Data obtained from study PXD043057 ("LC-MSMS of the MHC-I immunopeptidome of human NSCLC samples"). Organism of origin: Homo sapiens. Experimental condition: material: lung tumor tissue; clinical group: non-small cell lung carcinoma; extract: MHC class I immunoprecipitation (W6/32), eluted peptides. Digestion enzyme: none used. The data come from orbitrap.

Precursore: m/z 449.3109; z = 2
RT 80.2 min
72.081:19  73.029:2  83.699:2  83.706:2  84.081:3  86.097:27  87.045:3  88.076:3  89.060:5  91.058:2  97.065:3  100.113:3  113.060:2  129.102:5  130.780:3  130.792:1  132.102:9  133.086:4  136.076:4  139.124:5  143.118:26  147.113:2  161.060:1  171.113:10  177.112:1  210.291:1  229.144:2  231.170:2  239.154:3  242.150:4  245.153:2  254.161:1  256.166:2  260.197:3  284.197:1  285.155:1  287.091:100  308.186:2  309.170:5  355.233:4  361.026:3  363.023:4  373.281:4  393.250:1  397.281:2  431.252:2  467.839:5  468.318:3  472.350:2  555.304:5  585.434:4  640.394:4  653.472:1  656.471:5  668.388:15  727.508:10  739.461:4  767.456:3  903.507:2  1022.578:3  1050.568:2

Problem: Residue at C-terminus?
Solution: Lysine [K].

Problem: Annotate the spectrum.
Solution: Imm-V 72.081; Imm-K-NH3 84.081; Imm-L/I 86.097; y1-H2O 129.102; a2 143.118; y1 147.113; b2 171.113; b3 242.150; int. LAA 256.166; y2 260.197; int. ALV 284.197; int. AALV 355.233; y3 373.281; int. ALVI 397.281; y4 472.350; y5 585.434; y6 656.471; y7 727.508

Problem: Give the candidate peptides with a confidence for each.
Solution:
* GLAALVILK [near certain, 98%]

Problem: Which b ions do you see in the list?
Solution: b2 and b3.

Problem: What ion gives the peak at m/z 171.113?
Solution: m/z 171.113 is b2: the first 2 residues (GL), charge 1+.